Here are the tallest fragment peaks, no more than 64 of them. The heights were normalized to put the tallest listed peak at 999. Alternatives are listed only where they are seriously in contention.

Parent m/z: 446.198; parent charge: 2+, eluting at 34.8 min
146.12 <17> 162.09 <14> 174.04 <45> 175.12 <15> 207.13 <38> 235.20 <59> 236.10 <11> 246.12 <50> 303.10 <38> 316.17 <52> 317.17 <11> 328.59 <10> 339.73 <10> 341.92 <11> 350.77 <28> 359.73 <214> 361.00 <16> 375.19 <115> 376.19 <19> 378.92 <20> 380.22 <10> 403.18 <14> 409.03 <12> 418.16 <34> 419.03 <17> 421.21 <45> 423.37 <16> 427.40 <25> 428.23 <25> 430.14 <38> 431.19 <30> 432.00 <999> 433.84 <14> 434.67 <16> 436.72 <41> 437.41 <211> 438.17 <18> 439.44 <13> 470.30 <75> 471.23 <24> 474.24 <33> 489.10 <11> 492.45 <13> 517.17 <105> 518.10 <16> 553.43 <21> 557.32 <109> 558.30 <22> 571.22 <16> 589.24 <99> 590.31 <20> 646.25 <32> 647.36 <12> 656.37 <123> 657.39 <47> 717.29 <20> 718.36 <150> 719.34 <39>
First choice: (+42.01)-MEDVEAR
ID confidence: 0.99
Not ruled out: none in contention
Modifications: acetylation on the N-terminus
Monoisotopic mass: 890.3804 Da
Backbone bonds with an ion: 5 of 6
Precursor neutral mass: 890.381 Da
Residues the ladder does not order: A6-R7
Marked peaks: 246.12: y2, 375.19: y3, 474.24: y4, 589.24: y5, 718.36: y6, 359.73: y6^2, 174.04: b1, 303.10: b2, 418.16: b3, 517.17: b4, 646.25: b5, 437.41: p-H2O^2, 376.19: y3+i, 518.10: b4+i, 590.31: y5+i, 647.36: b5+i, 719.34: y6+i

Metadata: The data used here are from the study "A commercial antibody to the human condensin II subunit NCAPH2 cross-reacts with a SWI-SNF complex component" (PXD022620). organism=Homo sapiens. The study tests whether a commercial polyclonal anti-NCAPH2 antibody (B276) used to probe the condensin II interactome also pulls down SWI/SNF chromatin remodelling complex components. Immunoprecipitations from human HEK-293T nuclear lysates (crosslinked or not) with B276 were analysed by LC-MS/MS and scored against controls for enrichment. Conditions of this sample: extract: on-bead tryptic digest of immunoprecipitate; method: Orbitrap Fusion Lumos, 50 cm C18 column. The peptides result from digestion with trypsin. These are CID spectra. Expect fragment mass errors of up to 0.5 m/z.